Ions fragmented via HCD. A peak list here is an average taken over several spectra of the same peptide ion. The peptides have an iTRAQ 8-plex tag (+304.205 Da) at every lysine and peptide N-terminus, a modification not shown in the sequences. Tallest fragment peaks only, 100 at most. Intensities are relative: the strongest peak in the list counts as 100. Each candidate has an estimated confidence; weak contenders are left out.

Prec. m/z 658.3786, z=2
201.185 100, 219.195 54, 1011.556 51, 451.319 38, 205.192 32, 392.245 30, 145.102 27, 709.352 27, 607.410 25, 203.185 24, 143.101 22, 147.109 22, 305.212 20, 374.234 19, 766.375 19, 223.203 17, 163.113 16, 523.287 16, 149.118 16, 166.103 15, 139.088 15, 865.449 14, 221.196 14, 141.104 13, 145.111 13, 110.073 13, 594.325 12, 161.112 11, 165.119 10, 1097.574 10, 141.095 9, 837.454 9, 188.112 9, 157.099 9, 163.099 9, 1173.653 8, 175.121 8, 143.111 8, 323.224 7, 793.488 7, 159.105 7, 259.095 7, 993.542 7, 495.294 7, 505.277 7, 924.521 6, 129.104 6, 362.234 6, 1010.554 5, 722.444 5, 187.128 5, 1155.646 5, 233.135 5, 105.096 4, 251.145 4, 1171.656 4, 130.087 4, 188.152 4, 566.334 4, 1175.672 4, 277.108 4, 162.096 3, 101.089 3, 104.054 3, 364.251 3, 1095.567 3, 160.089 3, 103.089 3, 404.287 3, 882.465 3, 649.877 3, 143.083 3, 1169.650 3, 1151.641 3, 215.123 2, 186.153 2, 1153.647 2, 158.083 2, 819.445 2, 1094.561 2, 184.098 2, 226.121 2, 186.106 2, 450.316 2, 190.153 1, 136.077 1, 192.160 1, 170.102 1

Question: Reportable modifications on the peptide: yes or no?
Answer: No modification to report.

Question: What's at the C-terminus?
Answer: It is lysine (K).

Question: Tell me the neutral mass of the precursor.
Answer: First m/z − 1.00728, then × 2: 1314.743 Da.

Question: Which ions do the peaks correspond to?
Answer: {"y1 +K": 451.319, "y3 +GV": 607.410, "y4 +D": 722.444, "y5 +A": 793.488, "y6 +M": 924.521, "b1 +S": 392.245, "b2 +M": 523.287, "b3 +A": 594.325, "b4 +D": 709.352, "b5 +G": 766.375, "b6 +V": 865.449, "b2-H2O": 505.277, "a1": 364.251, "a2": 495.294, "a3": 566.334, "a6": 837.454, "parent-NH3^2": 649.877, "M immonium": 104.054, "intact tag": 305.212}

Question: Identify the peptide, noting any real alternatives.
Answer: SMADGVK (0.99)

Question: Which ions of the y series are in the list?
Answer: y1, y3, y4, y5 and y6.

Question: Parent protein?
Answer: Fructose-bisphosphate aldolase class 1 (fbaB, P0A991), residues 327 to 333.

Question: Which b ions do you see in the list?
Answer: b1, b2, b3, b4, b5 and b6.

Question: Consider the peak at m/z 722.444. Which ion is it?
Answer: m/z: 722.444 | Ion: y4 | Description: the last 4 residues (DGVK), charge 1+